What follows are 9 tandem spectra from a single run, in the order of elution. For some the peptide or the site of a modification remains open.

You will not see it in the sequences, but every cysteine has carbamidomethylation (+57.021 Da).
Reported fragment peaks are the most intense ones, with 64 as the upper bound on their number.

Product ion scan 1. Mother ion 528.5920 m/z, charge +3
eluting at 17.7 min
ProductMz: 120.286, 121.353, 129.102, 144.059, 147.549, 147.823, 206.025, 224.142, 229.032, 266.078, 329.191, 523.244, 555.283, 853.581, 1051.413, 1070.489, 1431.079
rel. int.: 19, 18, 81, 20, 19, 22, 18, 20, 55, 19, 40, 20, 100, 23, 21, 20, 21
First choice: KEDEGAAEAKPEPGR - uncertain
Peak assignments: 329.191 is y3 | 555.283 is y5

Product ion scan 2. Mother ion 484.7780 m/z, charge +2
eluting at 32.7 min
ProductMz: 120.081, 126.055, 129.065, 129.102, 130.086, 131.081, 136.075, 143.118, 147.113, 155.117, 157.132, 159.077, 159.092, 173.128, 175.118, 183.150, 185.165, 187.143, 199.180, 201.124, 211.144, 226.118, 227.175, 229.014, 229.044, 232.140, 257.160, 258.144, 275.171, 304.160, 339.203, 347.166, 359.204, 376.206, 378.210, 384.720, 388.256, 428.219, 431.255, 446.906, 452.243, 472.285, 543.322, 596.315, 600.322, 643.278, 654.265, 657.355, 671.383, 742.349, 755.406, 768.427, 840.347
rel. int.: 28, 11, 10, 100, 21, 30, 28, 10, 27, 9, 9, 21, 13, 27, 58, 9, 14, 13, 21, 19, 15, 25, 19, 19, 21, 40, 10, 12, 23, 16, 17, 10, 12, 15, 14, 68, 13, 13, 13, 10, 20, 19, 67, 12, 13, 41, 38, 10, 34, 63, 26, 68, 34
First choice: VTPQAISPR - probable
Elemental formula: C42H73N13O13
Mass error: -3.7 ppm
Matched intensity: 30%
Backbone bonds with an ion: 6 of 8
Protein's organism: Homo sapiens
Peak assignments: 173.128 is a2 | 175.118 is y1 | 201.124 is b2 | 359.204 is y3 | 376.206 is y7-NH3++ | 384.720 is y7++ | 472.285 is y4 | 543.322 is y5 | 671.383 is y6 | 768.427 is y7

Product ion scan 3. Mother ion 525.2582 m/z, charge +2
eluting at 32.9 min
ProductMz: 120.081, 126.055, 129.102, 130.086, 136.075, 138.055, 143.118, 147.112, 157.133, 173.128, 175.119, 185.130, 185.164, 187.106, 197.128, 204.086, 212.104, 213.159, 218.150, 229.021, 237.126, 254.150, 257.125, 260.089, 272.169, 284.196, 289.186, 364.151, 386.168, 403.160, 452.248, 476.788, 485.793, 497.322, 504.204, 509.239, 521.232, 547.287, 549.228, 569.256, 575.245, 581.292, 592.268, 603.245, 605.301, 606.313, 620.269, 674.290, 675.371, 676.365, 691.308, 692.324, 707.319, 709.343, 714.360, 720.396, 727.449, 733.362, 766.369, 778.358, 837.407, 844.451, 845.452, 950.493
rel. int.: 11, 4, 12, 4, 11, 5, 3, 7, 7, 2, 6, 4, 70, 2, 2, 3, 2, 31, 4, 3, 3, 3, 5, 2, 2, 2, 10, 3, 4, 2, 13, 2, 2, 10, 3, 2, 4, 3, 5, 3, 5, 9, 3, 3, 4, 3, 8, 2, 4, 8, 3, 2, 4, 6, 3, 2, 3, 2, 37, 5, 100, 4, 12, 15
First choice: not identified
Part of the spectrum fits: VLAGQEYAAK, charge 2, m/z 525.28; its peaks: 147.112 is y1 | 213.159 is b2 | 218.150 is y2 | 284.196 is b3 | 289.186 is y3 | 452.248 is y4 | 581.292 is y5 | 766.369 is y7 | 837.407 is y8 | 950.493 is y9

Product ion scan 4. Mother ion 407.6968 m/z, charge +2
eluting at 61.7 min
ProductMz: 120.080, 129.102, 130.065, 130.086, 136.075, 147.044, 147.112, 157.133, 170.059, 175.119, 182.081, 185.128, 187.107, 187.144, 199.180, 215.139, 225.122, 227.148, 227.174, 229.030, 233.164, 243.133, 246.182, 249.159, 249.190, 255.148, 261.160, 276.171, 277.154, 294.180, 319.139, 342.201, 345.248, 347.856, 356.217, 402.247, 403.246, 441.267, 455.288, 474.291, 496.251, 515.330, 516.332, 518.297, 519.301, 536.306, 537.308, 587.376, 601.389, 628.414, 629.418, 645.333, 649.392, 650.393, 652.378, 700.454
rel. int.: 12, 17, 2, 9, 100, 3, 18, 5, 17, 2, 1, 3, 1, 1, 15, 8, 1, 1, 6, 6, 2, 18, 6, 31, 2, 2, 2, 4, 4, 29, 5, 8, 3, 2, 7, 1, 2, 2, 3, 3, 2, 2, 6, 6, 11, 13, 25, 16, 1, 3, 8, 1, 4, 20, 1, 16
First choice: unidentified

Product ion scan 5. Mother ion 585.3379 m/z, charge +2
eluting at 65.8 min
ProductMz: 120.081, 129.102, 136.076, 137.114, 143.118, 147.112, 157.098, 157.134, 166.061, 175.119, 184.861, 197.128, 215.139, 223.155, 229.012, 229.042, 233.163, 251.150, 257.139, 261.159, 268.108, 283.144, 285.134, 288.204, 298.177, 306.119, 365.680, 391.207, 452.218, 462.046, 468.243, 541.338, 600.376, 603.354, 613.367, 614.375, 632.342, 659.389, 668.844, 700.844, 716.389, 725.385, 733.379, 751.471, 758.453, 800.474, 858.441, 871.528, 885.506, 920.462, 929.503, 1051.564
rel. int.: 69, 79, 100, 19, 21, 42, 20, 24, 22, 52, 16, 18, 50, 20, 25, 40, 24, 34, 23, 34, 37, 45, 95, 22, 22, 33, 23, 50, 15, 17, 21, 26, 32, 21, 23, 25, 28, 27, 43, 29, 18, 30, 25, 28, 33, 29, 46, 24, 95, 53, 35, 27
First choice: none found

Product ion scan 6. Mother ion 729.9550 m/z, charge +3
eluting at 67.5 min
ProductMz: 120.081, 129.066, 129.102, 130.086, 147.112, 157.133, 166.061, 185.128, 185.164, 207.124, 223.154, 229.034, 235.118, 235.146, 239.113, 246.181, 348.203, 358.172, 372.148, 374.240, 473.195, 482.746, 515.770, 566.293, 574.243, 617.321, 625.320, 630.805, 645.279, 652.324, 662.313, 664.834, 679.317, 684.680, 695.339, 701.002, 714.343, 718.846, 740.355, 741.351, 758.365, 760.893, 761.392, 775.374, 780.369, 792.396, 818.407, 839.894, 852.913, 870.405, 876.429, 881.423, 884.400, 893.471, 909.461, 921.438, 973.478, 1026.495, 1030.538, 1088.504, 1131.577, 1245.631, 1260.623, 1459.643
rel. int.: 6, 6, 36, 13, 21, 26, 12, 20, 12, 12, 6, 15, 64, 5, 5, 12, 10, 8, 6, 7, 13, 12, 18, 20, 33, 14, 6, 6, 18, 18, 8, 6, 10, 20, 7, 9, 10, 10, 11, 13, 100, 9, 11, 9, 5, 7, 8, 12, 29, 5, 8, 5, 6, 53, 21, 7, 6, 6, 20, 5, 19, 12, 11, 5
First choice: unidentified

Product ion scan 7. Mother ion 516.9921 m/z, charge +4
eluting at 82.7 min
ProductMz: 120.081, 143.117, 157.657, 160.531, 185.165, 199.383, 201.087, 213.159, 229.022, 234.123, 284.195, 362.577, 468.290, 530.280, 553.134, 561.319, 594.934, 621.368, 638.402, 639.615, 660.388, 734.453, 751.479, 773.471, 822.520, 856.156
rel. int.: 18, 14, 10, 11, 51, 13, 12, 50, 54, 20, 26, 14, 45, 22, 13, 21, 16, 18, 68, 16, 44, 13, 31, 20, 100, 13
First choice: unknown
Part of the spectrum fits: VIALGLPVPR, charge 2, m/z 517.84; its peaks: 213.159 is b2 | 284.195 is b3 | 468.290 is y4 | 638.402 is y6 | 751.479 is y7 | 822.520 is y8

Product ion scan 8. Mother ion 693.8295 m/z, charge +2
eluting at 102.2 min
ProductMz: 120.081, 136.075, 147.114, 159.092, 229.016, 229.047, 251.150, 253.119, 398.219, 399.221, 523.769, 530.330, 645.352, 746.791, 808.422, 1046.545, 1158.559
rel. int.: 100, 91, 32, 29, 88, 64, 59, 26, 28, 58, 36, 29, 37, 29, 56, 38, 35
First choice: none found

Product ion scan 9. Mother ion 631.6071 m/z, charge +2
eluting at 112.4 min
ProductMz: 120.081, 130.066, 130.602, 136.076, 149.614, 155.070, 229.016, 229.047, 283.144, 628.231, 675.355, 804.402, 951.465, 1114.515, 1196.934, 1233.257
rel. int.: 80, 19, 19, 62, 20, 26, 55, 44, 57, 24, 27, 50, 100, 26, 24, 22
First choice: none found

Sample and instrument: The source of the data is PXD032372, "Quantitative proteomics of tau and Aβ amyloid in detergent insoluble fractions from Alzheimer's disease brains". The biological material was derived from Homo sapiens. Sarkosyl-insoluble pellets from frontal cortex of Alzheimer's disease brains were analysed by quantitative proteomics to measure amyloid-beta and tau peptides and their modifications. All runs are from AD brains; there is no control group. Recorded for this sample: material: frontal cortex; clinical group: Alzheimer's disease. Proteins were cut into peptides with trypsin. Mass spectrometer Orbitrap Eclipse, fragmentation HCD.